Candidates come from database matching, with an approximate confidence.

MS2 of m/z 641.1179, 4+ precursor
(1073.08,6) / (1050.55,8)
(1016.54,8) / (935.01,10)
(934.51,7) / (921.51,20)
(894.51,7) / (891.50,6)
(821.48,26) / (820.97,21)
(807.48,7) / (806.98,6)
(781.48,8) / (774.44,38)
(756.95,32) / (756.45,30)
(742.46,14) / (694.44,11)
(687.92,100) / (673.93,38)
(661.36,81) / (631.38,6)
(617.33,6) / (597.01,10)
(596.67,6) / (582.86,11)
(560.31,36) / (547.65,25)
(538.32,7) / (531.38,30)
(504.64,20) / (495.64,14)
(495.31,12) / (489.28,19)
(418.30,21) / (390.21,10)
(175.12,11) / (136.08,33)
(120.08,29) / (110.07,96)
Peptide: (+304.21)-LLYSVQRPLHEFITAVQSR (99%)
PTMs: a TMTpro tag on the N-terminus | Formula: C111[13C]7H190N30[15N]2O31 | Explained intensity: 86% | Cleavages seen: 15 of 18 | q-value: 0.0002 | From protein: Condensin-2 complex subunit G2 (NCAPG2, Q86XI2) | Residues: 979-997 | Taxon: Homo sapiens | Order not fixed by the main ion series: V5-R7, Q17-S18
Matched peaks: 175.12 = y1+, 390.21 = y3+, 489.28 = y4+, 560.31 = y5+, 661.36 = y6+, 774.44 = y7+, 921.51 = y8+, 1050.55 = y9+, 934.51 = y16++, 418.30 = b1+, 531.38 = b2+, 694.44 = b3+, 781.48 = b4+, 582.86 = b7++, 631.38 = b8++, 687.92 = b9++, 756.45 = b10++, 504.64 = b10+++, 820.97 = b11++, 547.65 = b11+++, 894.51 = b12++, 596.67 = b12+++, 110.07 = H immonium, 120.08 = F immonium, 136.08 = Y immonium, 597.01 = b12+++ isotope, 756.95 = b10++ isotope, 821.48 = b11++ isotope, 935.01 = y16++ isotope

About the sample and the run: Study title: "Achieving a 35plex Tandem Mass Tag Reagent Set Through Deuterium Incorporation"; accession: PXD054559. The sample was taken from Homo sapiens. Protein cleavage by trypsin. Frag. method: HCD.